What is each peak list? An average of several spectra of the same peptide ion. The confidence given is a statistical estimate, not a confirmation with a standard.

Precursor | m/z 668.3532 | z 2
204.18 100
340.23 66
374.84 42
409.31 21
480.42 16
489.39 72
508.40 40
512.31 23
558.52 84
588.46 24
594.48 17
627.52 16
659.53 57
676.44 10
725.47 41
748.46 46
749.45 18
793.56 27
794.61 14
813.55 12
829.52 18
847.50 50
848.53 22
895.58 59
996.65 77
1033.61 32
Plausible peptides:
  MAHTAVHVWVGK [near certain, 99%]
Modifications: none; Chemical formula: C61H94N18O14S; Calculated monoisotopic mass: 1334.6918 Da; Explained intensity: 74%; Cleavages seen: 8 of 11
Assignments: 204.18 y2; 340.23 b3; 374.84 b7^2; 489.39 y4; 512.31 b5; 588.46 y5; 659.53 precursor-18^2; 725.47 y6; 748.46 b7; 749.45 b7+i; 829.52 b8-18; 847.50 b8; 848.53 b8+i; 895.58 y8; 996.65 y9; 1033.61 b9

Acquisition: The sample comes from Zea mays. The fragmentation method was HCD. MS2 resolution: low (0.5 m/z tolerance).